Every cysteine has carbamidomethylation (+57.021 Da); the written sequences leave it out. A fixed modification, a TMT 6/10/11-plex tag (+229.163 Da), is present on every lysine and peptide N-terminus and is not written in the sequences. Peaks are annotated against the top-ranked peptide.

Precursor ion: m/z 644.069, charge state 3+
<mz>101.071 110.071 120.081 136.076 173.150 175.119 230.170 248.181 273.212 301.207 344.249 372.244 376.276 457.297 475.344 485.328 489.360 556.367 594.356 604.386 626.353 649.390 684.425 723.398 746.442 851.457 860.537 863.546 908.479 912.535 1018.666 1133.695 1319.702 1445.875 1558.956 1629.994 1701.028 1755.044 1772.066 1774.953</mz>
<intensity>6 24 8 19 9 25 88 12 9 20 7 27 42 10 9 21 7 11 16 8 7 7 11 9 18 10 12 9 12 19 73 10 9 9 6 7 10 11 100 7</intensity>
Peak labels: 101.07 is Imm-Q, 230.17 is tag ion, 273.21 is a1, 301.21 is b1, 344.25 is a2, 372.24 is b2, 376.28 is y1, 475.34 is y2, 485.33 is b3, 556.37 is b4, 604.39 is y3, 684.43 is b5, 912.54 is b7, 1018.67 is y5, 1133.70 is y6, 1445.88 is y9, 1558.96 is y10, 1629.99 is y11
Hits:
1) AAIAQLN(+0.98)GKEVK [firm]
Calculated monoisotopic mass: 1929.1867 Da
Source protein: RNA-binding protein 14 (RBM14, Q96PK6)
Position in protein: 127-138
Taxon: Homo sapiens

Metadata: Sample species: Homo sapiens. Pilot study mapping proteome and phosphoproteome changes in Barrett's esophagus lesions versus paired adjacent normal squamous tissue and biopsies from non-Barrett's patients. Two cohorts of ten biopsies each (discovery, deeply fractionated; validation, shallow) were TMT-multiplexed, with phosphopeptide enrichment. Recorded for this sample: material: esophageal biopsy; multiplexed: Barrett's esophagus, paired adjacent normal and non-Barrett's control biopsies. The digestion used trypsin. For these measurements the instrument was Q Exactive HF-X. Note that fragments of known charge are reported as if singly charged.